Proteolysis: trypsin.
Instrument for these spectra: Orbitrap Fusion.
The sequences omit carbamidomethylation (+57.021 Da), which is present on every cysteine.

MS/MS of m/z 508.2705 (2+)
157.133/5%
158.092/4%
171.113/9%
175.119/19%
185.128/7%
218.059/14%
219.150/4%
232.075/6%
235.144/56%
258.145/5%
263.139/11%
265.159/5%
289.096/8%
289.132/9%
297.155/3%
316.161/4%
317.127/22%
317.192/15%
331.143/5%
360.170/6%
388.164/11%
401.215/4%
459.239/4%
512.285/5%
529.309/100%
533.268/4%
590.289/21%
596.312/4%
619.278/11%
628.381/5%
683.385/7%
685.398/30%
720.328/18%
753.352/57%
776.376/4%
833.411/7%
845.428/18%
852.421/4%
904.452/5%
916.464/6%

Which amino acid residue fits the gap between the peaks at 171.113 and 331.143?
Subtraction gives 160.030, which matches the residue mass of cysteine (C) with carbamidomethylation (160.031).

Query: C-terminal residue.
Arginine, R.

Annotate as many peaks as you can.
158.092: y1-17; 171.113: b2; 175.119: y1; 218.059: internal CG; 232.075: internal AC; 258.145: internal VTG; 265.159: y5^2; 289.096: internal ACG; 316.161: y3-17; 317.127: internal CGV; 331.143: b3; 360.170: a4; 388.164: b4; 512.285: y5-17; 529.309: y5; 628.381: y6; 685.398: y7; 845.428: y8; 916.464: y9

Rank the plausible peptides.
{"VACGVPVTGR": "confident"}
Probable co-eluting peptide: IAITGSANDR (2+, m/z 509.27): 185.128: b2; 619.278: y6; 720.328: y7; 833.411: y8; 904.452: y9